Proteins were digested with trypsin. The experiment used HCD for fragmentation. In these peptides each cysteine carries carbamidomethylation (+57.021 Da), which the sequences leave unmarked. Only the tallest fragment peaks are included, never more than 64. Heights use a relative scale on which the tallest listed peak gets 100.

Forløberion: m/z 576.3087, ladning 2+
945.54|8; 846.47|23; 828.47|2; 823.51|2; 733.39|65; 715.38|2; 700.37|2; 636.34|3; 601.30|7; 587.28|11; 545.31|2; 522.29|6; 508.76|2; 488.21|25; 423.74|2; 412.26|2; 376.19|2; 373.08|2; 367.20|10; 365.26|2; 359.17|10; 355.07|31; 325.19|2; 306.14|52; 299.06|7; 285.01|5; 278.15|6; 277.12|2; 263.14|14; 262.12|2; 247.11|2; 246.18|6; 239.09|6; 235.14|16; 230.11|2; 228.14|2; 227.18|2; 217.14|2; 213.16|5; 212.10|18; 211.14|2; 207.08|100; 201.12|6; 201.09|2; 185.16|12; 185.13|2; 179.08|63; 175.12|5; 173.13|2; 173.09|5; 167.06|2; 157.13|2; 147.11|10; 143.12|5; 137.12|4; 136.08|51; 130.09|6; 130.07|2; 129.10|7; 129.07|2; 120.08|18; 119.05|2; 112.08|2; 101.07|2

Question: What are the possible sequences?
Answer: (carb)-YVLPNFEVK [very strong]

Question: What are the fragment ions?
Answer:
b1 207.08
y6 733.39
a1 179.08
b2 306.14
Imm-Y 136.08
int(PNFE) 488.21
y7 846.47
Imm-F 120.08
int(PN) 212.10
int(VL-CO) 185.16
int(PNFEV) 587.28
int(PNF) 359.17
y6^2 367.20
y1 147.11
y8 945.54
y1-H2O 129.10
y4 522.29
y2 246.18
y1-NH3 130.09
a2 278.15
int(VL) 213.16
y5 636.34
y7^2 423.74
int(LP) 211.14
int(NF) 262.12
int(FE) 277.12
int(LPN) 325.19
int(FEV) 376.19

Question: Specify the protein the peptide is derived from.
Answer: Complement C4-A (C4A, P0C0L4), residues 236 to 244; the same sequence is also encoded elsewhere (other genes: 1).

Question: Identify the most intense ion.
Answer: m/z: 207.08 | Ion: b1 | Description: the first residue (Y), charge 1+

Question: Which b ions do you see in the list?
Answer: b1 and b2.